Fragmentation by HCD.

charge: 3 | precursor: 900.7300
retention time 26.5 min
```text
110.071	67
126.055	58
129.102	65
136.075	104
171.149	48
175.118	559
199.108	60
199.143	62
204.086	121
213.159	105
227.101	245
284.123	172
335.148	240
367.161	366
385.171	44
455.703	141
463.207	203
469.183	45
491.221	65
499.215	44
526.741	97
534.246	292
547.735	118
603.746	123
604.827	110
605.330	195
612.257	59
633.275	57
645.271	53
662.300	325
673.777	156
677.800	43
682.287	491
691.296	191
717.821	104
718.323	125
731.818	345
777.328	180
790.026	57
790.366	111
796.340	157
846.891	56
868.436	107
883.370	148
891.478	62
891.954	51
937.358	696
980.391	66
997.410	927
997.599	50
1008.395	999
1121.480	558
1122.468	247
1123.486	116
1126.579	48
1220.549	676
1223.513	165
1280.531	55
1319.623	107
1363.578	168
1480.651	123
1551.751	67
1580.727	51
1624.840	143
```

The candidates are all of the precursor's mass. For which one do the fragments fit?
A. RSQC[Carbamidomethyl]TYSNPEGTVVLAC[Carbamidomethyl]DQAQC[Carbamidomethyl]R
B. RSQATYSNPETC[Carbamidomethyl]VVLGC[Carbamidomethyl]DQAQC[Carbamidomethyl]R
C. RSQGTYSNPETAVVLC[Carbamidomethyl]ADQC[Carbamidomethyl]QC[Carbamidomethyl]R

A - RSQC[Carbamidomethyl]TYSNPEGTVVLAC[Carbamidomethyl]DQAQC[Carbamidomethyl]R. Matching b and y ions: 25 for A, 8 for B and 6 for C.

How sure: 0.90
Assigned peaks:
ion	m/z
imm Y	136.075
VV-CO internal	171.149
y1	175.118
PE-CO internal	199.108
VV internal	199.143
VL internal	213.159
PE internal	227.101
PEG internal	284.123
y2	335.148
PEGT internal	385.171
y3	463.207
y7++	469.183
b8++	499.215
y4	534.246
b9++	547.735
b10-NH3++	603.746
b10++	612.257
b5	633.275
y5-NH3	645.271
y5	662.300
b12-H2O++	682.287
b12++	691.296
b13-H2O++	731.818
y6	777.328
b14++	790.366
b6	796.340
b15++	846.891
b7	883.370
y7	937.358
b8-NH3	980.391
b8	997.410
y8	1008.395
y9	1121.480
y10	1220.549
b10	1223.513
b11	1280.531
y11	1319.623
b12-H2O	1363.578
b13	1480.651